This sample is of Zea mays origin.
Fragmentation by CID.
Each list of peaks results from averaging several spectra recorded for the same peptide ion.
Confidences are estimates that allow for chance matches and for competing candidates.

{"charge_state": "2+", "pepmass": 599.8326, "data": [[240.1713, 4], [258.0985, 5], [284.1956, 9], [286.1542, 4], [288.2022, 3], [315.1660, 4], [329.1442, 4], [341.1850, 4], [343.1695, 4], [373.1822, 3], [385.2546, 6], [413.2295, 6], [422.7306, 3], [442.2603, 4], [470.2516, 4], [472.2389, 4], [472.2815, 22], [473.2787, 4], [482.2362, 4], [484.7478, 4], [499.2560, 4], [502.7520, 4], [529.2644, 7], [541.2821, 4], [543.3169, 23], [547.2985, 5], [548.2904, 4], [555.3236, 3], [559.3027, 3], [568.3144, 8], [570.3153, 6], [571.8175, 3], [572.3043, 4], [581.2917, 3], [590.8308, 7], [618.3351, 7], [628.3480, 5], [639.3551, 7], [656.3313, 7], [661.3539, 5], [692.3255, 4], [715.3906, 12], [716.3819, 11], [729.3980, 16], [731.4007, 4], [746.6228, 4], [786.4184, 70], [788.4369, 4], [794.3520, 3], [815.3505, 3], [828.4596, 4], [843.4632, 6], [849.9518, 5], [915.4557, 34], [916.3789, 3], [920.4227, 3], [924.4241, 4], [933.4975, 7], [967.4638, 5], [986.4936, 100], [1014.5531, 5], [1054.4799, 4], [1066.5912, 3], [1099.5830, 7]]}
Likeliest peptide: VLAEGWASPLR (very high, 99%)
Molecular formula: C55H87N15O15 | Matched intensity: 60% | Bonds covered: 9 of 10 | Residues the ladder does not order: L10-R11
Peak labels: y2+ +LR 288.2022; y3+ +P 385.2546; y4+ +S 472.2815; y5+ +A 543.3169; y6+ +W 729.3980; y7+ +G 786.4184; y8+ +E 915.4557; y9+ +A 986.4936; y10+ +L 1099.5830; b3+ +VLA 284.1956; b4+ +E 413.2295; b5+ +G 470.2516; b6+ +W 656.3313; y9-H2O++ 484.7478; y10-H2O++ 541.2821; a5+ 442.2603; precursor-H2O++ 590.8308; y4+ iso1 473.2787